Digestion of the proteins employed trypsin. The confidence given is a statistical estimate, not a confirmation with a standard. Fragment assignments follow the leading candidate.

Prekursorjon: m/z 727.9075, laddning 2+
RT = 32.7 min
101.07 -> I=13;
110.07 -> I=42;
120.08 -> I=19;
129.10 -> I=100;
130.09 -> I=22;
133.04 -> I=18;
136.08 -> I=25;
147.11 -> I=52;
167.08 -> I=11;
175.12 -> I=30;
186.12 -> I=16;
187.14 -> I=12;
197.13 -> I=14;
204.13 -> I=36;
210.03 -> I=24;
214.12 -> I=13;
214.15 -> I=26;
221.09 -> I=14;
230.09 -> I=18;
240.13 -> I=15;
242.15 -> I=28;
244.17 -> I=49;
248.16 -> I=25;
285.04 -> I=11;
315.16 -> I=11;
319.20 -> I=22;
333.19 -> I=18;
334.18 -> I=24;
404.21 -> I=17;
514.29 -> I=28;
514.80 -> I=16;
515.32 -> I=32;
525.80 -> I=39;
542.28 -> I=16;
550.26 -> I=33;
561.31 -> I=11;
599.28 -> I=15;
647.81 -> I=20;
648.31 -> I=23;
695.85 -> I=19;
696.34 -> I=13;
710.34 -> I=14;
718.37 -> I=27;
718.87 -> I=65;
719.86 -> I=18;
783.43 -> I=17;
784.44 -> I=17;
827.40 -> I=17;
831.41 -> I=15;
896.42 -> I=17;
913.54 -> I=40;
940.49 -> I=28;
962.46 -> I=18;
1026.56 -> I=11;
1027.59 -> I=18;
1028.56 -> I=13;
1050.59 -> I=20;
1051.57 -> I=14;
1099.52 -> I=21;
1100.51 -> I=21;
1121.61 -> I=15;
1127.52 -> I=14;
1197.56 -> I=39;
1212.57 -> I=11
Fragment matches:
147.11,y1
248.16,y2
319.20,y3
515.32,y5
913.54,y9
1050.59,y10
525.80,y10++
561.31,y11++
221.09,b2
334.18,b3
542.28,b5
827.40,b8
940.49,b9
129.10,y1-H2O
130.09,y1-NH3
110.07,imm. H
136.08,imm. Y
Leading candidate: GYIAHGEVLPVATK
How sure: near certain
Modified residues: none; Calculated mass: 1453.7929 Da; Precursor error: +5.2 ppm; Bonds covered: 9 of 13; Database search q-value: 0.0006; Stretches of unproven order: G1-Y2, G6-V8, P10-V11